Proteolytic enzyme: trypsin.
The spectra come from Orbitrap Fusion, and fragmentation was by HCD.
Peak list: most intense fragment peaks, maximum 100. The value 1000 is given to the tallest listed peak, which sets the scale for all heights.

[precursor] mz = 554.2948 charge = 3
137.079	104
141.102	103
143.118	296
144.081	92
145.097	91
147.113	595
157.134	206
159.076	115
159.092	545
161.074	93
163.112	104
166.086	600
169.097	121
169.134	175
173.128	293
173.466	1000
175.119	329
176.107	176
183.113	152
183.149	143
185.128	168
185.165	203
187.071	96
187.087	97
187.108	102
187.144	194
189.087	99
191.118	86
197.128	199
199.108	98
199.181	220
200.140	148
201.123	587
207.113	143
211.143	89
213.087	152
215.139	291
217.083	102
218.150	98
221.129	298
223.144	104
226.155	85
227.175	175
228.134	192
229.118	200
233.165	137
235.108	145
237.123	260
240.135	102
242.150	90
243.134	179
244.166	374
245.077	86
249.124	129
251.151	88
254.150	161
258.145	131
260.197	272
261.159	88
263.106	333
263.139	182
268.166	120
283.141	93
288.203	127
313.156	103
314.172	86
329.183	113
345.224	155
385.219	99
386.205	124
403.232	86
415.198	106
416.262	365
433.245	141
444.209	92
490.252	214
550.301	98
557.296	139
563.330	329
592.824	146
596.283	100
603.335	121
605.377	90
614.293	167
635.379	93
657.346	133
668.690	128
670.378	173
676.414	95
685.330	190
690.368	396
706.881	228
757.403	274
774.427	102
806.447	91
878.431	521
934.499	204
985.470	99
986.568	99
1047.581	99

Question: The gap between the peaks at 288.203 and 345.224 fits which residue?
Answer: Measured gap 57.021 versus residue mass 57.021: a match to glycine (G).

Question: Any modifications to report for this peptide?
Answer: No modifications to list.

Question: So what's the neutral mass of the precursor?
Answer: With 1.00728 as the proton mass, (m/z − 1.00728) × 3 = 1659.863 Da.

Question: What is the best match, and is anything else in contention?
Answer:
1) FTVEHIEELFAGIR | confident, 99%

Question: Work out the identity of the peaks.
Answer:
175.119 y1
288.203 y2
345.224 y3
416.262 y4
563.330 y5
676.414 y6
403.232 y7++
934.499 y8
1047.581 y9
592.824 y10++
657.346 y11++
706.881 y12++
757.403 y13++
249.124 b2
614.293 b5
985.470 b8
596.283 b5-H2O
221.129 a2